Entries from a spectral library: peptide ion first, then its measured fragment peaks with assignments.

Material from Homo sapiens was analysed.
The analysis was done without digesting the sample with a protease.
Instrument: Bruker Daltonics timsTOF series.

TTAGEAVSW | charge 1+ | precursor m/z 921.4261
{258.104, 14} (AGE internal),
{292.124, 9} (y2),
{329.142, 18} (AGEA internal),
{331.153, 8},
{341.141, 10},
{357.172, 12} (GEAV internal),
{358.171, 6} (GEAV internal 13C),
{359.152, 10} (TAGE internal),
{385.171, 8},
{397.168, 9},
{400.211, 13},
{412.176, 12},
{416.180, 6},
{424.178, 14},
{426.213, 11},
{428.209, 18},
{430.188, 12},
{432.203, 8} (a5),
{442.190, 31} (b5-H2O),
{444.220, 13} (y4-H2O),
{451.189, 7},
{458.219, 5},
{460.199, 29} (b5),
{469.205, 11},
{478.189, 7},
{485.228, 7},
{486.218, 21},
{495.215, 47},
{501.259, 12},
{503.242, 20} (a6),
{511.245, 21},
{513.226, 90} (b6-H2O),
{515.239, 8},
{523.246, 6},
{529.248, 24},
{531.237, 100} (b6),
{541.245, 8},
{547.221, 5},
{555.235, 5},
{559.271, 9},
{567.270, 8},
{568.264, 11},
{582.243, 6},
{584.296, 8},
{585.286, 24},
{594.281, 45},
{598.283, 6},
{600.256, 14},
{602.309, 42} (a7),
{612.292, 75} (b7-H2O),
{618.268, 11},
{628.270, 5},
{630.303, 88} (b7),
{648.298, 5} (y6),
{655.303, 7},
{664.301, 6},
{672.314, 10},
{681.314, 28},
{689.340, 6} (a8),
{699.325, 29} (b8-H2O),
{717.336, 45} (b8),
{719.331, 9} (y7),
{885.403, 7},
{903.413, 19} (prec-H2O)
Estimated confidence: 99%

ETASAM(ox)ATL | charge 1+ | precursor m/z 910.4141
{295.137, 10},
{306.104, 11} (SAM(ox) internal),
{320.124, 10} (M(ox)AT internal),
{353.137, 17},
{359.138, 15},
{371.152, 13} (b4-H2O),
{377.144, 14} (ASAM(ox) internal),
{381.201, 12},
{415.172, 10},
{424.180, 45},
{433.206, 30} (y4-H2O),
{442.181, 51} (b5-H2O),
{451.219, 28} (y4),
{460.200, 41} (b5),
{461.185, 18},
{478.191, 24},
{486.211, 13},
{503.224, 10},
{504.251, 18} (y5-H2O),
{506.192, 34},
{515.231, 12},
{517.255, 10},
{522.219, 15},
{531.219, 20},
{536.208, 15},
{543.244, 19} (b6-CH4SO),
{550.232, 16},
{562.219, 15},
{571.212, 21},
{589.226, 100} (b6-H2O),
{591.246, 14},
{596.267, 16},
{607.230, 58} (b6),
{609.281, 24} (y6),
{614.274, 12} (b7-CH4SO),
{623.258, 12},
{626.269, 10},
{633.279, 13},
{641.245, 10},
{644.277, 12},
{654.251, 15},
{658.224, 10},
{660.265, 34} (b7-H2O),
{678.275, 39} (b7),
{680.305, 30} (y7),
{693.323, 13},
{698.306, 39},
{710.312, 10},
{715.318, 38} (b8-CH4SO),
{734.308, 11},
{743.285, 20},
{751.324, 11} (a8),
{761.308, 64} (b8-H2O),
{779.323, 60} (b8),
{810.410, 19},
{822.349, 13},
{828.396, 31},
{832.428, 85},
{846.421, 62} (prec-CH4SO),
{856.381, 17},
{874.388, 11},
{875.393, 25},
{881.370, 11},
{892.408, 78} (prec-H2O)
Estimated confidence: 99%

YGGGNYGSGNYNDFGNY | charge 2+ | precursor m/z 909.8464
{296.120, 17} (y2),
{320.118, 15} (DFG internal),
{412.206, 17},
{435.155, 12},
{449.174, 17} (b5),
{549.191, 19},
{566.210, 13},
{567.212, 16},
{572.161, 12},
{579.205, 12},
{593.228, 14},
{595.213, 36} (b6-NH3),
{609.211, 12},
{612.240, 37} (b6),
{615.226, 36} (y5),
{624.232, 15},
{637.244, 14},
{652.238, 31} (b7-NH3),
{669.259, 21} (b7),
{708.256, 33},
{728.294, 14} (a8),
{729.280, 41} (y6),
{733.792, 14},
{738.289, 16} (b8-H2O),
{739.262, 30} (b8-NH3),
{753.777, 30},
{756.295, 35} (b8),
{796.794, 11},
{811.799, 17},
{819.803, 16},
{882.335, 19},
{902.824, 19},
{912.031, 16},
{913.377, 13},
{927.352, 37} (b10),
{1009.353, 13},
{1030.366, 13},
{1032.448, 15},
{1046.387, 21} (y9-NH3),
{1063.401, 26} (y9),
{1069.366, 19},
{1070.792, 12},
{1073.404, 53} (b11-NH3),
{1090.425, 35} (b11),
{1172.432, 12},
{1190.425, 19} (y11-NH3),
{1204.446, 57} (b12),
{1301.417, 25},
{1319.502, 81} (b13),
{1320.484, 12} (b13 13C),
{1352.520, 27} (y12-H2O),
{1422.526, 30},
{1450.556, 12},
{1466.565, 17} (b14),
{1489.351, 19},
{1493.624, 17},
{1543.676, 20},
{1575.572, 20},
{1604.532, 31},
{1639.600, 13},
{1698.688, 17},
{1755.623, 37},
{1801.733, 28},
{1821.775, 100}
Estimated confidence: 99%